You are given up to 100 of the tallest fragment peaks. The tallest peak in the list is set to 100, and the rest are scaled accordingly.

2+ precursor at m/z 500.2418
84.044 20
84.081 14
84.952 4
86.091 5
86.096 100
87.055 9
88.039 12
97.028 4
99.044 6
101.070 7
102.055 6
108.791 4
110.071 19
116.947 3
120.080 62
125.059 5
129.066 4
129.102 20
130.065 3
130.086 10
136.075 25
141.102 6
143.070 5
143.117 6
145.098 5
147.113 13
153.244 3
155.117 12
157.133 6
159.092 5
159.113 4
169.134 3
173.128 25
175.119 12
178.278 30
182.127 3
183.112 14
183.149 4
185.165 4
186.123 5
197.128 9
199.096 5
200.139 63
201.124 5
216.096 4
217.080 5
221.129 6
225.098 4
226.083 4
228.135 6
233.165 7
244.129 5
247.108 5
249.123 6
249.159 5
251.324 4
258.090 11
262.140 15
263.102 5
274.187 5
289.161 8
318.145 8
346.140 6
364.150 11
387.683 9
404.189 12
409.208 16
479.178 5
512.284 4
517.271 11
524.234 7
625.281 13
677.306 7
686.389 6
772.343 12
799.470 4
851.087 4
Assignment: NLFTDFDK
Estimated probability: 90%
Other contenders: none close
Chemical formula: C46H66N10O15
Precursor error: -1.9 ppm
Intensity explained: 51%
Bonds covered: 6 of 7
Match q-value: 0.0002
Protein match: Eukaryotic translation initiation factor 3 subunit B (EIF3B, P55884)
Organism: Homo sapiens
Neutral mass: 998.469 Da
Stretches of unproven order: N1-L2
Explained peaks:
- 84.081: imm(K-NH3)
- 86.096: imm(L/I)
- 87.055: a1
- 88.039: imm(D)
- 120.080: imm(F)
- 129.102: y1-H2O
- 130.086: y1-NH3
- 147.113: y1
- 200.139: a2
- 217.080: internal TD
- 221.129: internal FT-CO
- 228.135: b2
- 244.129: y2-H2O
- 249.123: internal FT
- 262.140: y2
- 263.102: internal DF
- 346.140: internal FTD-H2O
- 364.150: internal FTD
- 409.208: y3
- 479.178: internal TDFD
- 524.234: y4
- 625.281: y5
- 772.343: y6

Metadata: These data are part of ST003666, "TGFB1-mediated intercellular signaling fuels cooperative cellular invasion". Sample: Homo sapiens. The sample: material: conditioned medium; strain: follower subpopulation. Protein digestion was performed with trypsin. Acquisition details: instrument Thermo Orbitrap Fusion Lumos Tribrid, fragmentation HCD.